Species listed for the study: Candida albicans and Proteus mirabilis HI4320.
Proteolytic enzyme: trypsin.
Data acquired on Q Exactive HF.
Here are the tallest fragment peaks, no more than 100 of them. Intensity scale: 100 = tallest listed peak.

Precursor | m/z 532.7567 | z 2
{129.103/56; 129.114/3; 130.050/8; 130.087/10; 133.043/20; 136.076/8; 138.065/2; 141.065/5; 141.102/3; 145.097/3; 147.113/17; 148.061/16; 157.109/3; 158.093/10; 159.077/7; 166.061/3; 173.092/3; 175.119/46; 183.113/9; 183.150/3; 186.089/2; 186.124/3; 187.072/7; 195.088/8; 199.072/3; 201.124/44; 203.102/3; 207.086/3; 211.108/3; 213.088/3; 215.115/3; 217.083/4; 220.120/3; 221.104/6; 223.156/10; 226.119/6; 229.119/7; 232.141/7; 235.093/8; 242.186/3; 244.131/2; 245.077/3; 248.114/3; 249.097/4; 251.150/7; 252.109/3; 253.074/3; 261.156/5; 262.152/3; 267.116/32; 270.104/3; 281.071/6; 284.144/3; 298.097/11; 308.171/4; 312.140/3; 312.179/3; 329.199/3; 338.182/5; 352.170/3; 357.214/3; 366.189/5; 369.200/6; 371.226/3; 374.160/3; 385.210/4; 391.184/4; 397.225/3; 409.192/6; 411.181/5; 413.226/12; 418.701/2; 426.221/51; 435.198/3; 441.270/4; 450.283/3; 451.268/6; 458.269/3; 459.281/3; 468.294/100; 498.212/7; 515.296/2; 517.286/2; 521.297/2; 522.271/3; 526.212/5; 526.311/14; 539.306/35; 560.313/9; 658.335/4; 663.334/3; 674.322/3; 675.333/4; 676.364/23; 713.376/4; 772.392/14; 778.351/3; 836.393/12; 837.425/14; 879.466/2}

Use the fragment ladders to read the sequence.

From precursor m/z 532.7567 and charge 2+, the neutral mass comes to 1063.499 Da.

Reading the y ions from the C-terminus, with water plus a proton (19.018) as the start:
y1 175.119: +156.101 = R
y2 232.141: +57.022 = G
y3 369.200: +137.059 = H
y4 426.221: +57.021 = G
y5 539.306: +113.085 = L/I
y6 676.364: +137.058 = H
y7 836.393: +160.029 = C(+57.02)
What is left from the last y ion to MH+: 228.11 = a gap (could be D + L/I, or E + V, or M + P, in either order)

b fragments, read from the N-terminus, starting with one proton (1.007):
b2 229.119: +228.112 = a gap (could be D + L/I, or E + V, or M + P, in either order)
b4 526.212: +297.093 = a gap (could be C(+57.02) + H, in either order)

Partial sequence: [gap 228.112]C[+57.0215]HLGHGR. Read L as L or I.

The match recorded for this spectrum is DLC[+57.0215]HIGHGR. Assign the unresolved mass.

228.112 = DL (calculated 228.111)
Peptide mass: 1063.498 Da (calculated).

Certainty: near certain, 99%
Marked peaks:
mz,ion
175.119,y1
232.141,y2
369.200,y3
426.221,y4
539.306,y5
676.364,y6
836.393,y7
418.701,y7(2+)
229.119,b2
526.212,b4
157.109,y1-18
158.093,y1-17
215.115,y2-17
352.170,y3-17
409.192,y4-17
211.108,b2-18
201.124,a2
498.212,a4
252.109,internal GHG
308.171,internal HIG
411.181,internal LC[+57.0215]H
129.114,Imm-R
133.043,Imm-C(cam)